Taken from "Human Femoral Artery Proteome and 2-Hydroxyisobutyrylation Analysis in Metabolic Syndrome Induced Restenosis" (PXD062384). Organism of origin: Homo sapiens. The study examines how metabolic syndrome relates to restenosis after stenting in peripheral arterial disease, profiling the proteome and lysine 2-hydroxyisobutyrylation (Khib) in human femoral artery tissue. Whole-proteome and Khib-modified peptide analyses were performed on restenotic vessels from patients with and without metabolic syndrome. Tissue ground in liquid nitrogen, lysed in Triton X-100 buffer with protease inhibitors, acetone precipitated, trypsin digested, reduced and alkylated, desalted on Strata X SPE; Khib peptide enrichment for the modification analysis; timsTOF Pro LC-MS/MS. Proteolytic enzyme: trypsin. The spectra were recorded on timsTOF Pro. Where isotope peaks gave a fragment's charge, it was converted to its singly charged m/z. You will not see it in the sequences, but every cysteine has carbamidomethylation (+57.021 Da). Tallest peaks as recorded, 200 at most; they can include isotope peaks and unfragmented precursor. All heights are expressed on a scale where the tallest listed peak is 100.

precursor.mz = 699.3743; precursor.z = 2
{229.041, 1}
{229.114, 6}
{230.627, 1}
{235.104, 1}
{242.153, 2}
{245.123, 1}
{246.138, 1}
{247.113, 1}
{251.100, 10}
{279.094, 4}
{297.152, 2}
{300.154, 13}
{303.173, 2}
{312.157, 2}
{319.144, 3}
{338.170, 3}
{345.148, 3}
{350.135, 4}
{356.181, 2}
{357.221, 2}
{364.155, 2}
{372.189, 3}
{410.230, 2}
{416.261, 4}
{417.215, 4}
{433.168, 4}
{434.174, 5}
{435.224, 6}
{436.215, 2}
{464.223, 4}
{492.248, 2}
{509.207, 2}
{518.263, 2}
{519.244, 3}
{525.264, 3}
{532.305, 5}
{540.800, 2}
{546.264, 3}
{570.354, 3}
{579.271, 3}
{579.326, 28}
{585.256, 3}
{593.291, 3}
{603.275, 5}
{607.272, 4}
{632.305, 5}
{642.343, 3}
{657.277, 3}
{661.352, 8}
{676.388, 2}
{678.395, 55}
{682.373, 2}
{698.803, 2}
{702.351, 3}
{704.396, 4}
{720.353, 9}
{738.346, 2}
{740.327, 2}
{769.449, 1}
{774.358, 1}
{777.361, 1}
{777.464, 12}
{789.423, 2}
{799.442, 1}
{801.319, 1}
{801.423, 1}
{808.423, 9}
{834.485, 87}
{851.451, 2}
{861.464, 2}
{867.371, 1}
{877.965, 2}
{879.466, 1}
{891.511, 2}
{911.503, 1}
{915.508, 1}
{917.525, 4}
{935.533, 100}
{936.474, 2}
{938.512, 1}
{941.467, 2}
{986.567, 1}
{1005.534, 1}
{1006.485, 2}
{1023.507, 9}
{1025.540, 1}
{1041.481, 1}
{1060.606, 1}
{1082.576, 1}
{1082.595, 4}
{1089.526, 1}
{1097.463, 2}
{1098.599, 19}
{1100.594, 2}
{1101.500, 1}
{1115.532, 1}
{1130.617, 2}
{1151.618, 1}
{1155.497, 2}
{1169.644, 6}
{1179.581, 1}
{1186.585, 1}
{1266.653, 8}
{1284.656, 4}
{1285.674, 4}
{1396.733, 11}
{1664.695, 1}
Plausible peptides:
#1 LN[Deamidated]AYTGVVYLQR - 0.95
PTMs: deamidation on N2
Formula: C64H100N16O19
Calculated monoisotopic mass: 1396.7351 Da
Precursor mass error: -0.7 ppm
Explained intensity: 63%
Backbone bonds with an ion: 10 of 11
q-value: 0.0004
Protein match: Fibulin-2 (FBLN2, P98095)
Taxon: Homo sapiens
Annotation: 229.114 is b2, 300.154 is b3, 303.173 is y2, 350.135 is internal N[Deamidated]AY, 416.261 is y3, 540.800 is y9-H2O^2+, 546.264 is b5-H2O, 579.326 is y4, 603.275 is b6-H2O, 678.395 is y5, 702.351 is b7-H2O, 720.353 is b7, 777.464 is y6, 801.423 is b8-H2O, 834.485 is y7, 917.525 is y8-H2O, 935.533 is y8, 1098.599 is y9, 1151.618 is y10-H2O, 1169.644 is y10, 1266.653 is y11-H2O, 1284.656 is y11